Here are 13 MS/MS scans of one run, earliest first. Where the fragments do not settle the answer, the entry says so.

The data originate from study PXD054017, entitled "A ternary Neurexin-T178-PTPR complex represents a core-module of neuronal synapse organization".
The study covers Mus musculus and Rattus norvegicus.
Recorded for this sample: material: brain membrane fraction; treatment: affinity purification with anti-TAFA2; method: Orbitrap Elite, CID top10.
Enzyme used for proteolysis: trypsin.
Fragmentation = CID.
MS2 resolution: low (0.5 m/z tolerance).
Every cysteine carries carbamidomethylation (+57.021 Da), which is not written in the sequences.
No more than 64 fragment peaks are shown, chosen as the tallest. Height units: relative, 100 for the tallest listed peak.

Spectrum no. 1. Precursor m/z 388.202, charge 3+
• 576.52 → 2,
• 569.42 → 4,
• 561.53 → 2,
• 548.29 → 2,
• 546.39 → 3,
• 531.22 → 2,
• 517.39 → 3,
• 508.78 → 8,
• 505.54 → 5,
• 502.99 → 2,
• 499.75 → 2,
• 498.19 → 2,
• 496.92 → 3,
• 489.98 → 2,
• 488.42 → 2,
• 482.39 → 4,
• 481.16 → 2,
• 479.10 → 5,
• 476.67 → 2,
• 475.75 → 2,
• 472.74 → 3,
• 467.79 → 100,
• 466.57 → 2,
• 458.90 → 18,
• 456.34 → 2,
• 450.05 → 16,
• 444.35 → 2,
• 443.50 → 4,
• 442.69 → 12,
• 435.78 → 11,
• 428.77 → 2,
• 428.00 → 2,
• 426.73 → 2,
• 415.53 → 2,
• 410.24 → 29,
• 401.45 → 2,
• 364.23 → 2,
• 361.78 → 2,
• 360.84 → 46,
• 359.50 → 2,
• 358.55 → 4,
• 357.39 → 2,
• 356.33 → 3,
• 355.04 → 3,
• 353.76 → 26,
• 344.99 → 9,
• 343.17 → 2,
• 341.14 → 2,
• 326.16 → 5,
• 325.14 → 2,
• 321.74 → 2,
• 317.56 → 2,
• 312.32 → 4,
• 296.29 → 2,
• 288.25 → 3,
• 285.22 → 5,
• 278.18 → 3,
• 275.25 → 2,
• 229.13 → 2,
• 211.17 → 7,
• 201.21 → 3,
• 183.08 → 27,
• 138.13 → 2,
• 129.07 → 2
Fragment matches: {"y2 +KK": 275.25, "y4 +FM[Oxidation]": 569.42, "y5²⁺ +H": 353.76, "y6²⁺ +L": 410.24, "y7²⁺ +D": 467.79, "y7-H2O²⁺": 458.90, "b7-H2O²⁺": 435.78}
Match: EVDLHFM[Oxidation]KK
Estimated probability: 0.99
Not ruled out: none
Molecular formula: C52H83N13O15S | Monoisotopic mass: 1161.5852 Da | Backbone bonds with an ion: 5 of 8

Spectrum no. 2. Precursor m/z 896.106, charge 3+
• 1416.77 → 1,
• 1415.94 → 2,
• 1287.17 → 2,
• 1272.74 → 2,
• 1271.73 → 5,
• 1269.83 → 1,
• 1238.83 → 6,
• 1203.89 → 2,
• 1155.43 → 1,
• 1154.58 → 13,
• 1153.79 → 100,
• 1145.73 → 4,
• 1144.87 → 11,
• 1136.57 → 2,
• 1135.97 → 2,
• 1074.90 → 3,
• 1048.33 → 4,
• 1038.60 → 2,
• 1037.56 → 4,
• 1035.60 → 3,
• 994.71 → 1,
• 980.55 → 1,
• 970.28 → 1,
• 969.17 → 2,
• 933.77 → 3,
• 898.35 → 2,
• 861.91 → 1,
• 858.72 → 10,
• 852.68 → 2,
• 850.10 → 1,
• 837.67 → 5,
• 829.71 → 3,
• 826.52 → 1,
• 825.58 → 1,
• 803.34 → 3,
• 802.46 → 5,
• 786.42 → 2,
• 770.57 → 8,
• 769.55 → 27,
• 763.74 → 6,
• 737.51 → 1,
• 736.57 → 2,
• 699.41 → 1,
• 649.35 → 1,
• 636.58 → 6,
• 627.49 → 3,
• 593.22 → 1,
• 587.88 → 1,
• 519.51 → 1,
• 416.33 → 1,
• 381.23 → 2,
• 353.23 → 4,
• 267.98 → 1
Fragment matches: {"y10": 1037.56, "y12 +PH": 1271.73, "y12²⁺": 636.58, "y14²⁺ +AE": 736.57, "y16²⁺ +GE": 829.71, "y17²⁺ +H": 898.35, "y18²⁺ +A": 933.77, "y21²⁺ +GTA": 1048.33, "y23²⁺ +PN": 1153.79, "y23³⁺": 769.55, "y24³⁺ +V": 802.46, "y25²⁺ +A": 1238.83, "y26³⁺ +P": 858.72, "b24²⁺": 1135.97, "a4": 353.23, "y23-H2O²⁺ or y23-NH3²⁺": 1144.87, "y10 M+1": 1038.60, "y12 M+1": 1272.74}
Match: IPAVPNGTAAHGEAEPHGGHSGPELQR
Estimated probability: 0.99
Not ruled out: none
Molecular formula: C114H176N38O38 | Monoisotopic mass: 2685.3008 Da | Backbone bonds with an ion: 12 of 26

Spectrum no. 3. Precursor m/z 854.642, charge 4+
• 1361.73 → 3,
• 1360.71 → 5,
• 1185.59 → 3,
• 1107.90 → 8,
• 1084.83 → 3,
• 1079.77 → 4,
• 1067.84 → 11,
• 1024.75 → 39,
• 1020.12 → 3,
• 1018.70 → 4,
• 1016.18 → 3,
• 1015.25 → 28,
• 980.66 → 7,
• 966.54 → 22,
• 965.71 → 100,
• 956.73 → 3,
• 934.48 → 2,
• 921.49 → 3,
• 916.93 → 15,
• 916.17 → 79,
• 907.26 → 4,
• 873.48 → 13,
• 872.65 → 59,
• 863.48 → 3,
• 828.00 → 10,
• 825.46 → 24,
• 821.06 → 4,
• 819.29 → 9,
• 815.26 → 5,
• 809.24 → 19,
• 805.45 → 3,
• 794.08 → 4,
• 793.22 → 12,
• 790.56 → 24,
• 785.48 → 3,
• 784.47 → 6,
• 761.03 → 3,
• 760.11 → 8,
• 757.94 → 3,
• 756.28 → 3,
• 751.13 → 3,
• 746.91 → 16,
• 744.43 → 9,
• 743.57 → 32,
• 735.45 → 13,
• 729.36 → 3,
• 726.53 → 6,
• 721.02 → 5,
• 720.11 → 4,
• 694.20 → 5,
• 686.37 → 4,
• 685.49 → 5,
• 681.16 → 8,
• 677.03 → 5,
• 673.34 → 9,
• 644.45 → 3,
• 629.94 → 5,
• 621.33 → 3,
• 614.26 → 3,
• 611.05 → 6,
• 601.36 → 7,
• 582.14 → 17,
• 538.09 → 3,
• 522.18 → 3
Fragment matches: {"y12": 1360.71, "y12²⁺": 681.16, "y14²⁺ +SA": 760.11, "y16²⁺ +PQ": 872.65, "y16³⁺": 582.14, "y17²⁺ +S": 916.17, "y18²⁺ +V": 965.71, "y19²⁺ +V": 1015.25, "y21²⁺ +GQ": 1107.90, "y29³⁺": 1024.75, "b14²⁺": 743.57, "b15²⁺ +V": 793.22, "b7-H2O": 756.28, "b16-H2O²⁺": 828.00, "y30³⁺ or b21-H2O²⁺": 1067.84, "y12 M+1": 1361.73}
Match: QSEPNSMDKNAGQVVSPQSAPACAENKNDVSR
Estimated probability: 0.90
Not ruled out: none
Molecular formula: C136H223N45O54S2 | Monoisotopic mass: 3414.5528 Da | Backbone bonds with an ion: 8 of 31

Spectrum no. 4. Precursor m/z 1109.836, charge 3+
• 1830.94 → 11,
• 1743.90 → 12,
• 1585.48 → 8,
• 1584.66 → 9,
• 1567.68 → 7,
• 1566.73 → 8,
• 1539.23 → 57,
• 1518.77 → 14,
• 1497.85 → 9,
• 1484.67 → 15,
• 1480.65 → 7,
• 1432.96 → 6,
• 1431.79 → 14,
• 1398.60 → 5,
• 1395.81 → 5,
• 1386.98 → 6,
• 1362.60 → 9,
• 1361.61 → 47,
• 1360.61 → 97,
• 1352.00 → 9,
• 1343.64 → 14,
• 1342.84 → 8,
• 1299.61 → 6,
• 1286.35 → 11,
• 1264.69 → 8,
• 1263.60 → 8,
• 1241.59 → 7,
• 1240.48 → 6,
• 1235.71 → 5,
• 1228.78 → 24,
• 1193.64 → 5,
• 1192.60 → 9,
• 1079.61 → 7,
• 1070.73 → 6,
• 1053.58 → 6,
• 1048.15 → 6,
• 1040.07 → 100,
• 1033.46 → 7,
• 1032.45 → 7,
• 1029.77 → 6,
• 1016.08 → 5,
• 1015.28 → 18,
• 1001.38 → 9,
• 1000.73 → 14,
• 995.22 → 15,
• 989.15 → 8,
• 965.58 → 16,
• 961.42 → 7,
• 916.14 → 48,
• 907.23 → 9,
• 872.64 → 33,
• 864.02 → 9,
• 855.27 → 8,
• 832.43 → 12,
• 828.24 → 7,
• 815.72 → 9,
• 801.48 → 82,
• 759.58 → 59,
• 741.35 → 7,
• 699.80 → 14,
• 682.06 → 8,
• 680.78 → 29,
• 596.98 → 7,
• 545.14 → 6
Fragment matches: {"y7": 832.43, "y8 +E": 961.42, "y9 +A": 1032.45, "y10 +C": 1192.60, "y10²⁺": 596.98, "y11 +A": 1263.60, "y12 +P": 1360.61, "y12²⁺": 680.78, "y13 +A": 1431.79, "y14 +S": 1518.77, "y16 +PQ": 1743.90, "y16²⁺": 872.64, "y17 +S": 1830.94, "y17²⁺": 916.14, "y18²⁺ +V": 965.58, "y19²⁺ +V": 1015.28, "y23²⁺": 1228.78, "y24²⁺ +D": 1286.35, "y25²⁺ +M": 1352.00, "b12": 1299.61, "b13 +V": 1398.60, "b13²⁺": 699.80, "b14 +V": 1497.85, "b15 +S": 1584.66, "y12-NH3": 1343.64, "y17-H2O²⁺": 907.23, "b8-NH3": 855.27, "b14-NH3": 1480.65, "b15-H2O": 1566.73, "y28-H2O³⁺ or y28-NH3³⁺": 995.22, "y10 M+1": 1193.64, "y12 M+1": 1361.61, "y13 M+1": 1432.96, "b15-H2O M+1": 1567.68, "b15 M+1": 1585.48}
Match: [Gln->pyro-Glu]-QSEPNSMDKNGQVVSPQSAPACAENKNDVSR
Estimated probability: 0.99
Not ruled out: none
Molecular formula: C133H215N43O53S2 | Monoisotopic mass: 3326.4892 Da | Backbone bonds with an ion: 15 of 30

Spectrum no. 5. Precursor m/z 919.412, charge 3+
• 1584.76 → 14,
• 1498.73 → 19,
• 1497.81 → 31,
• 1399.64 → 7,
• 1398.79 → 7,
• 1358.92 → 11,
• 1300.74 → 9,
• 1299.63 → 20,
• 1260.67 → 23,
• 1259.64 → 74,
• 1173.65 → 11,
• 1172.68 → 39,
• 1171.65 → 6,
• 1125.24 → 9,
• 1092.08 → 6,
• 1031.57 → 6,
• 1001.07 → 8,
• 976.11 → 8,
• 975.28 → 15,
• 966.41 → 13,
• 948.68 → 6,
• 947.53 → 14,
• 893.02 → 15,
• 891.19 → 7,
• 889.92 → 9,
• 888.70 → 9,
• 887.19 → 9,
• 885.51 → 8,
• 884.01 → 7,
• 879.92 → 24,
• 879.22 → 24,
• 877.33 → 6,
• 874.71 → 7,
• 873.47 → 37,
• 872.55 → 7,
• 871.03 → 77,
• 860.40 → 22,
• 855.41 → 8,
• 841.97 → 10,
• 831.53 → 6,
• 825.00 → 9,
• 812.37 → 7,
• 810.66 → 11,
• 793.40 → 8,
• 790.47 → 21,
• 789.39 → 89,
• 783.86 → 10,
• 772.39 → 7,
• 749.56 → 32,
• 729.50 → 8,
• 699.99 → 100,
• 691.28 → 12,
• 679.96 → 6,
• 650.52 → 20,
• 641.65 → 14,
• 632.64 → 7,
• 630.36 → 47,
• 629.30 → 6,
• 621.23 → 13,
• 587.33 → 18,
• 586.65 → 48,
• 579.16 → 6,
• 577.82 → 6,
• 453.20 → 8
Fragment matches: {"y5": 621.23, "y7 +PA": 789.39, "y8 +A": 860.40, "y9 +S": 947.53, "y11 +PQ": 1172.68, "y12 +S": 1259.64, "y12²⁺": 630.36, "y13²⁺ +V": 679.96, "y14²⁺ +V": 729.50, "y17²⁺ +NGQ": 879.22, "y18³⁺ +K": 629.30, "y23³⁺": 810.66, "b8": 872.55, "b11 +KNG": 1171.65, "b12 +Q": 1299.63, "b12²⁺": 650.52, "b13 +V": 1398.79, "b13²⁺": 699.99, "b14 +V": 1497.81, "b14²⁺": 749.56, "b15 +S": 1584.76, "b8-NH3": 855.41, "b11²⁺ or y11²⁺": 586.65, "y7 M+1": 790.47, "y9 M+1": 948.68, "y11 M+1": 1173.65, "y12 M+1": 1260.67, "b12 M+1": 1300.74, "b13 M+1": 1399.64, "b14 M+1": 1498.73}
Match: [Gln->pyro-Glu]-QSEPNSMDKNGQVVSPQSAPACAENK
Estimated probability: 0.90
Not ruled out: none
Molecular formula: C111H178N34O44S2 | Monoisotopic mass: 2755.2178 Da | Backbone bonds with an ion: 12 of 25

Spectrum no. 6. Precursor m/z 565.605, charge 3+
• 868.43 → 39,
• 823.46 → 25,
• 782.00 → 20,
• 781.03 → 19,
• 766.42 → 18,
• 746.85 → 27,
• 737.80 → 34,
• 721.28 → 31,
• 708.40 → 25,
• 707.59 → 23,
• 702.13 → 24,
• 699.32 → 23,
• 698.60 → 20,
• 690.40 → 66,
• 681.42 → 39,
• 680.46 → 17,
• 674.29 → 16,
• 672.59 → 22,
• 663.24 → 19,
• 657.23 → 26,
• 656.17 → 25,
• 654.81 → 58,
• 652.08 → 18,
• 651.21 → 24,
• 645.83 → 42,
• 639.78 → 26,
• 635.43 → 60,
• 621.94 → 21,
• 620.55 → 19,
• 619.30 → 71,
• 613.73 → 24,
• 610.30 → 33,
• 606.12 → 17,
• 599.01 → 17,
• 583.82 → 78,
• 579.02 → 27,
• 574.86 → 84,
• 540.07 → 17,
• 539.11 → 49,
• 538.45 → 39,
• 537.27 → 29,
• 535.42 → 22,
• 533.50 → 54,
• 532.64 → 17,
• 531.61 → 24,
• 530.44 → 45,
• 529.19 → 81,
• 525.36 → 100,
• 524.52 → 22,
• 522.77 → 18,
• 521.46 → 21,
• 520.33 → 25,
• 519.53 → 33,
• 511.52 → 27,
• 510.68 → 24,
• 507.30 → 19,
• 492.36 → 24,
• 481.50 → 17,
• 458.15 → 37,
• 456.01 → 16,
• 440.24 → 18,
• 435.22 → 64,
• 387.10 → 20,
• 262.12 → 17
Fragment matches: {"y4": 435.22, "y6 +SL": 635.43, "y7 +M": 766.42, "y8 +G": 823.46, "y10²⁺ +QS": 519.53, "y11²⁺ +Q": 583.82, "y12²⁺ +A": 619.30, "y13²⁺ +A": 654.81, "y14²⁺ +A": 690.40, "y15²⁺ +I": 746.85, "b4": 387.10, "b5 +A": 458.15, "b6 +A": 529.19, "b7 +Q": 657.23, "b14²⁺": 674.29, "b5-H2O": 440.24}
Match: SDIAAAQQSGMSLSNSK
Estimated probability: 0.99
Not ruled out: none
Molecular formula: C67H115N21O28S | Monoisotopic mass: 1693.7941 Da | Backbone bonds with an ion: 11 of 16

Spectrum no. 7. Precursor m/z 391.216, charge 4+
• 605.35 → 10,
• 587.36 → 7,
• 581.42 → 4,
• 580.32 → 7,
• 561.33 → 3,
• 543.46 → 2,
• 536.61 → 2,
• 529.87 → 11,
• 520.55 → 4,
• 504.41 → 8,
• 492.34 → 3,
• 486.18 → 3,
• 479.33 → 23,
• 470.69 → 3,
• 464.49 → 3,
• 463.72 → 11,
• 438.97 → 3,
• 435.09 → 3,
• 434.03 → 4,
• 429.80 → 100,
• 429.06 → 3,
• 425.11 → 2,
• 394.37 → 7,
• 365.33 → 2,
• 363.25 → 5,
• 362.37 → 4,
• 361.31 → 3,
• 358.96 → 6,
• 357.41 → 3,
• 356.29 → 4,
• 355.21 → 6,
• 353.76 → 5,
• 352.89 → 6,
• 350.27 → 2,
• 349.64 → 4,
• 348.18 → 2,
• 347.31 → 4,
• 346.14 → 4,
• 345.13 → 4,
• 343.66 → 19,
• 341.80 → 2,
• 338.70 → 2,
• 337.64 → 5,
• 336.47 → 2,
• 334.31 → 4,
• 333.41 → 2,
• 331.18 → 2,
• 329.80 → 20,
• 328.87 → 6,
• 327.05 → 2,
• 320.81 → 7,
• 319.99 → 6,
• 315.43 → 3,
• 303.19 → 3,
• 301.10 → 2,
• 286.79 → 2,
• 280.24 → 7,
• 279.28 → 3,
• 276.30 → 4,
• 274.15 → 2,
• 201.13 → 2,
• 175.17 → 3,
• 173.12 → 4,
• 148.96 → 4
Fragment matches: {"y1 +R": 175.17, "y7²⁺": 429.80, "y8²⁺ +V": 479.33, "y9²⁺ +T": 529.87, "b5": 605.35, "b6-H2O²⁺": 343.66}
Match: RAFETVAIDRLDR
Estimated probability: 0.50
Not ruled out: RAFETVALDRLDR (0.50)
These differ only by I and L, which have the same mass.

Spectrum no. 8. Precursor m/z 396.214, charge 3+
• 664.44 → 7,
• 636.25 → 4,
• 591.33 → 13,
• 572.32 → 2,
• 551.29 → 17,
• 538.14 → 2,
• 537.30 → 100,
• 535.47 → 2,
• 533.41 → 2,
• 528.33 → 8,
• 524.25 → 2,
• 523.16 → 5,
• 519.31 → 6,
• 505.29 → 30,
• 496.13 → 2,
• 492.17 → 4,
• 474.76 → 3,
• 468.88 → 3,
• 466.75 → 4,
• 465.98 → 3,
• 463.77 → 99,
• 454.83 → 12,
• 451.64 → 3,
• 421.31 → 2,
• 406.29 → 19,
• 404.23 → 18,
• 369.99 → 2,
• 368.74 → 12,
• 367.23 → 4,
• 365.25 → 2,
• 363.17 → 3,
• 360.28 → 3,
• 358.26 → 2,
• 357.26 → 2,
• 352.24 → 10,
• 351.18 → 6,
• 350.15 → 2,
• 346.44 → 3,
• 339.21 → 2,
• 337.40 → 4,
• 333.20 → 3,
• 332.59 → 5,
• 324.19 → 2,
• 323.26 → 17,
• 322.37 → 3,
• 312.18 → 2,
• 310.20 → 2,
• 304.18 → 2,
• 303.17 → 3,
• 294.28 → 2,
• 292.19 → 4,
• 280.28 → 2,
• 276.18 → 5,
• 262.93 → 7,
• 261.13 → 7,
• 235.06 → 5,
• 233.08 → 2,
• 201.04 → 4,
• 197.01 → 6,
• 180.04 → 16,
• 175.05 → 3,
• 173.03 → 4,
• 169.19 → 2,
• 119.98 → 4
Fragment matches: {"y1 +R": 175.05, "y2 +K": 303.17, "y3 +T": 404.23, "y4 +F": 551.29, "y4²⁺": 276.18, "y5 +L": 664.44, "y6²⁺ +F": 406.29, "y7²⁺ +D": 463.77, "y8²⁺ +M[Oxidation]": 537.30, "b2 +LM[Oxidation]": 261.13, "b4 +DF": 523.16, "b5 +L": 636.25, "y7-H2O²⁺": 454.83, "y8-H2O²⁺": 528.33, "a2": 233.08, "immonium F": 119.98, "b4 M+1": 524.25}
Match: LM[Oxidation]DFLFTKR
Estimated probability: 0.99
Not ruled out: none
Molecular formula: C55H87N13O14S | Monoisotopic mass: 1185.6216 Da | Backbone bonds with an ion: 8 of 8

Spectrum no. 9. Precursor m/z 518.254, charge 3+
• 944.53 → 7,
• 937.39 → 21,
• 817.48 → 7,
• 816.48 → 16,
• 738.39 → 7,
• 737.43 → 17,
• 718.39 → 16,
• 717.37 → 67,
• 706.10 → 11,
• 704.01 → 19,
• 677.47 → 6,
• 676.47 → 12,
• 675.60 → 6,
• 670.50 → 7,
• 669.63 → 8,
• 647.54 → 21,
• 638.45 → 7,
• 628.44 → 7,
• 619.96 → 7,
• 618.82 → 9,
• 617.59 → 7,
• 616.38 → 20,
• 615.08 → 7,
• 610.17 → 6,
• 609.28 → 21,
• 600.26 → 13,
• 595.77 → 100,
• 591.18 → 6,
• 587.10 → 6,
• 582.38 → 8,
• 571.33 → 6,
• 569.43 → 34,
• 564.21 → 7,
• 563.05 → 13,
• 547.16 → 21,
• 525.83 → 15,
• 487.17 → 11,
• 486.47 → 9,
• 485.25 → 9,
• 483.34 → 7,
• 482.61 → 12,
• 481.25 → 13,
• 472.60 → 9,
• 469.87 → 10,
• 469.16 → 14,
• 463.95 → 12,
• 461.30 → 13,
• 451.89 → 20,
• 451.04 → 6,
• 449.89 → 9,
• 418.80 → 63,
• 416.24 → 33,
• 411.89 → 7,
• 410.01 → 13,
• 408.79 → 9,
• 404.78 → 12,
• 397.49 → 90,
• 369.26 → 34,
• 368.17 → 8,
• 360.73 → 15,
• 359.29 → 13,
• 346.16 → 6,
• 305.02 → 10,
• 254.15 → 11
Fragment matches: {"y3 +LAR": 359.29, "y4 +G": 416.24, "y6 +IS": 616.38, "b7²⁺": 404.78, "b8 +E": 937.39, "b8²⁺": 469.16, "b9²⁺ +I": 525.83, "b10²⁺ +S": 569.43, "y5-H2O": 485.25, "y13-H2O²⁺": 717.37}
Match: TLEYDGEEISGLAR
Estimated probability: 0.90
Not ruled out: none
Molecular formula: C66H105N17O26 | Monoisotopic mass: 1551.7417 Da | Backbone bonds with an ion: 5 of 13

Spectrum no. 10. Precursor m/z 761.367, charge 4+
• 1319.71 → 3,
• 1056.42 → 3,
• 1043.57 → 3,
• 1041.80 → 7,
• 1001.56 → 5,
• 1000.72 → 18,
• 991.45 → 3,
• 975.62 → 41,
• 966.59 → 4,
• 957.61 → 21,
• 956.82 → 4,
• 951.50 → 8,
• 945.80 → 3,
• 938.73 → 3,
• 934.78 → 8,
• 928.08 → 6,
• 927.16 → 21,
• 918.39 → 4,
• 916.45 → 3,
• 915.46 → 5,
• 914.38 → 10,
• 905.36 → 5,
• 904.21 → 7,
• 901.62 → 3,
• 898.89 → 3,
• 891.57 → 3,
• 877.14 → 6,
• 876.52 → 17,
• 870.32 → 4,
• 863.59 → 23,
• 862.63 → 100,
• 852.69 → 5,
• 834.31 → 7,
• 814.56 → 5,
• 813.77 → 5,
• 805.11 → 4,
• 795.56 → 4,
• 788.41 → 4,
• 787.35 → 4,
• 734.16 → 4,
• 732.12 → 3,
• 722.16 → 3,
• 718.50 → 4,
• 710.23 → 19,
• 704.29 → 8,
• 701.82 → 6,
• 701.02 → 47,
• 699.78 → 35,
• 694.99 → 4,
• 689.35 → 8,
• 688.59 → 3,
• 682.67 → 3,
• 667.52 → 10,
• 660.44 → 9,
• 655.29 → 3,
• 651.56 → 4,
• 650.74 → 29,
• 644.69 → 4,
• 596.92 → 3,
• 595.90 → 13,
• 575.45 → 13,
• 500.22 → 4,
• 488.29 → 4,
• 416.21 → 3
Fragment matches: {"y4": 488.29, "y12²⁺": 701.02, "y15²⁺ +PLL": 862.63, "y15³⁺": 575.45, "y16²⁺ +E": 927.16, "y17²⁺ +M[Oxidation]": 1000.72, "y17³⁺": 667.52, "y18³⁺ +Q": 710.23, "y23³⁺": 876.52, "y25³⁺ +EI": 957.61, "b3 +[Acetyl]-MEI": 416.21, "b6 +KDQ": 787.35, "b9 +GAQ": 1043.57, "b10²⁺ +M[Oxidation]": 595.90, "b11 +E": 1319.71, "b11²⁺": 660.44, "b12-H2O²⁺": 699.78, "y8-H2O or y24³⁺": 914.38}
Match: [Acetyl]-MEIKDQGAQM[Oxidation]EPLLPTRNDEEAVVDR
Estimated probability: 0.98
Not ruled out: none
Molecular formula: C126H208N36O47S2 | Monoisotopic mass: 3041.4434 Da | Backbone bonds with an ion: 9 of 25

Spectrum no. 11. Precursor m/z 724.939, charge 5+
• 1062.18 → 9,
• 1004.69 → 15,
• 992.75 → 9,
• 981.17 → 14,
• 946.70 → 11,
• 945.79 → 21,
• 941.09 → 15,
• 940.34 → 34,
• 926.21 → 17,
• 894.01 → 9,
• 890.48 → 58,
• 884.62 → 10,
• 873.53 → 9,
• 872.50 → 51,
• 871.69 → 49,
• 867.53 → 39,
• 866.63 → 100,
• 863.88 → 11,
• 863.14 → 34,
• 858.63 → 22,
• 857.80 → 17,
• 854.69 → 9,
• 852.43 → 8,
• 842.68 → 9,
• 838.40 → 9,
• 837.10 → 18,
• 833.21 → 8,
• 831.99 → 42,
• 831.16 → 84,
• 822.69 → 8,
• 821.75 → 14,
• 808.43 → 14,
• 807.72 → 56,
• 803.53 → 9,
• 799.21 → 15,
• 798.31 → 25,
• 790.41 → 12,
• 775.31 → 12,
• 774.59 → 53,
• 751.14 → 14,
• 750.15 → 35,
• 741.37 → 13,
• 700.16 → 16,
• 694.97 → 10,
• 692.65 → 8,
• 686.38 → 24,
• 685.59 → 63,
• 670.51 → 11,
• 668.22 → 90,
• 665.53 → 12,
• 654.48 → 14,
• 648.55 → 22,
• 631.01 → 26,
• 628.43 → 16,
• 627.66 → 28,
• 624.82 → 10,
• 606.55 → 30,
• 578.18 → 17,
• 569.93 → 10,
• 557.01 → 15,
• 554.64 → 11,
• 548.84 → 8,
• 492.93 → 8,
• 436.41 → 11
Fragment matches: {"y6": 774.59, "y7 +P": 871.69, "y8²⁺ +L": 492.93, "y10²⁺ +VQ": 606.55, "y12²⁺ +GT": 685.59, "y13²⁺ +E": 750.15, "y16²⁺ +M[Oxidation]ED": 945.79, "y17²⁺ +A": 981.17, "b11²⁺": 665.53, "b14²⁺ +SML": 831.16, "b15²⁺ +A": 866.63, "b16²⁺ +M[Oxidation]": 940.34, "b17²⁺ +E": 1004.69, "b18²⁺ +D": 1062.18, "y21³⁺ or y14²⁺": 807.72}
Match: KLEDAEKEEEQSMLAM[Oxidation]EDEGTVQLPLEGHYR
Estimated probability: 0.85
Not ruled out: none
Molecular formula: C152H242N40O58S2 | Monoisotopic mass: 3619.6658 Da | Backbone bonds with an ion: 11 of 30

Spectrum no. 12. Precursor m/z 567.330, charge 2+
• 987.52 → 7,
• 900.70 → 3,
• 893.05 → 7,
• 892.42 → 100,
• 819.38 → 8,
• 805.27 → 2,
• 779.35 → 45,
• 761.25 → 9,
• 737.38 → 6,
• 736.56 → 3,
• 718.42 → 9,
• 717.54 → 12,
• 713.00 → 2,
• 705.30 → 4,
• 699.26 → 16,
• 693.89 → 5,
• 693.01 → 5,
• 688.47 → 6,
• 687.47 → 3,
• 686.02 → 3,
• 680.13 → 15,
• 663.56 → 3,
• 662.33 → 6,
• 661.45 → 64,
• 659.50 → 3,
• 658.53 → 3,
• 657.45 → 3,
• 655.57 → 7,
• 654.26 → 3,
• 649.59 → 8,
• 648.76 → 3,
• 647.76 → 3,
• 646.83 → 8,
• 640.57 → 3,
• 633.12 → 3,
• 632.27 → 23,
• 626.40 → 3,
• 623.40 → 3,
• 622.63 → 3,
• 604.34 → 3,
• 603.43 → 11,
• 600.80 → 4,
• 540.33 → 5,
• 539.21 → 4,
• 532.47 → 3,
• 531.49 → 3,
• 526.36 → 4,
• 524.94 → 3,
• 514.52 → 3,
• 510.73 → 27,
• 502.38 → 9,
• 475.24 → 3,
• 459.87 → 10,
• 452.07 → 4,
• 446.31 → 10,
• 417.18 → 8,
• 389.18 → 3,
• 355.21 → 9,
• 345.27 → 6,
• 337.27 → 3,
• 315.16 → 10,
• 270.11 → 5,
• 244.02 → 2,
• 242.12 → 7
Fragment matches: {"y3 +PAK": 315.16, "y4 +M": 446.31, "y5 +W": 632.27, "y6 +F": 779.35, "y7 +L": 892.42, "y8²⁺ +K": 510.73, "b2 +IK": 242.12, "b3 +L": 355.21, "b4 +F": 502.38, "b5 +W": 688.47, "b6 +M": 819.38, "b8 +PA": 987.52, "b3-H2O": 337.27, "y5 M+1": 633.12}
Match: IKLFWMPAK
Estimated probability: 0.99
Not ruled out: none
Molecular formula: C57H88N12O10S | Monoisotopic mass: 1132.6467 Da | Backbone bonds with an ion: 7 of 8

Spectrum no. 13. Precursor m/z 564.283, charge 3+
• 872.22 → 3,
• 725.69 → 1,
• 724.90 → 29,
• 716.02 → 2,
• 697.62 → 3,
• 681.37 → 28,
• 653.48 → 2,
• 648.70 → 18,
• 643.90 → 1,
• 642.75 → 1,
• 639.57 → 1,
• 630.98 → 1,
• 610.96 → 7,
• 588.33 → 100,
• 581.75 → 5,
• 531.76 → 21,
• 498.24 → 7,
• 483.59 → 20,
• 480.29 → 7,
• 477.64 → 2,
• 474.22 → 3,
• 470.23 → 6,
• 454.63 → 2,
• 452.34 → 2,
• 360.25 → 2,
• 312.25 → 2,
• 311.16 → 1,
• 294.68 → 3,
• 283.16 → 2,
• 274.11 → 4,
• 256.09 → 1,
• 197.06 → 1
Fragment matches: {"y5": 588.33, "y5²⁺": 294.68, "y9²⁺": 531.76, "y11²⁺ +WL": 681.37, "y12²⁺ +S": 724.90, "y12³⁺": 483.59, "b4-H2O": 498.24}
Match: ELSWLDDLMPESKK
Estimated probability: 0.90
Not ruled out: none
Molecular formula: C75H119N17O25S | Monoisotopic mass: 1689.8284 Da | Backbone bonds with an ion: 4 of 13